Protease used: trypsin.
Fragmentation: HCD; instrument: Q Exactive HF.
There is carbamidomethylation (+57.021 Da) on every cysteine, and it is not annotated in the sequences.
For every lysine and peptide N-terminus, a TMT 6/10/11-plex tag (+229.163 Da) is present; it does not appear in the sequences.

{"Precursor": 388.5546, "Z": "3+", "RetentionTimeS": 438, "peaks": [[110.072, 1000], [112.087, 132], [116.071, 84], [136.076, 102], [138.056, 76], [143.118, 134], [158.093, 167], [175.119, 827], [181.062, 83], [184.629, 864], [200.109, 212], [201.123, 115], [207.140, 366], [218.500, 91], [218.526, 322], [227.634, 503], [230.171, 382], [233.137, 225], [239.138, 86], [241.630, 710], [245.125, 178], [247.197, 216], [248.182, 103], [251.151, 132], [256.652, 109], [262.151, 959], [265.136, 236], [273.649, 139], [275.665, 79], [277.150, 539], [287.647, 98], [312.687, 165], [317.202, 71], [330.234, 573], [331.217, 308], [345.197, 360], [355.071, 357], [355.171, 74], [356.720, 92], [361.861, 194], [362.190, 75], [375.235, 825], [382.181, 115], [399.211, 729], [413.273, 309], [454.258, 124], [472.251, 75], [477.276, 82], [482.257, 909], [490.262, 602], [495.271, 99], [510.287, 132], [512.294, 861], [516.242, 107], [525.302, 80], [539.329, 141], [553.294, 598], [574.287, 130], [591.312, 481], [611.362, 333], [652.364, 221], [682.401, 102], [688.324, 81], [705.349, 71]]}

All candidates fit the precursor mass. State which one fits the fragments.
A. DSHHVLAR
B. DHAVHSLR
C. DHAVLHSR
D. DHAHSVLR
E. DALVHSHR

C, sequence DHAVLHSR.

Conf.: near certain
Fragment assignments: imm(H) = 110.072, imm(R-NH3) = 112.087, y1-NH3 = 158.093, y1 = 175.119, y3++ = 200.109, intact tag = 230.171, b2++ = 241.630, y2-NH3 = 245.125, int(LH) = 251.151, y4++ = 256.652, y2 = 262.151, b3++ = 277.150, a1 = 317.202, b1 = 345.197, y3-NH3 = 382.181, y3 = 399.211, a2 = 454.258, b2 = 482.257, b7++ = 495.271, y4 = 512.294, a3 = 525.302, b3 = 553.294, y5 = 611.362, b4 = 652.364, y6 = 682.401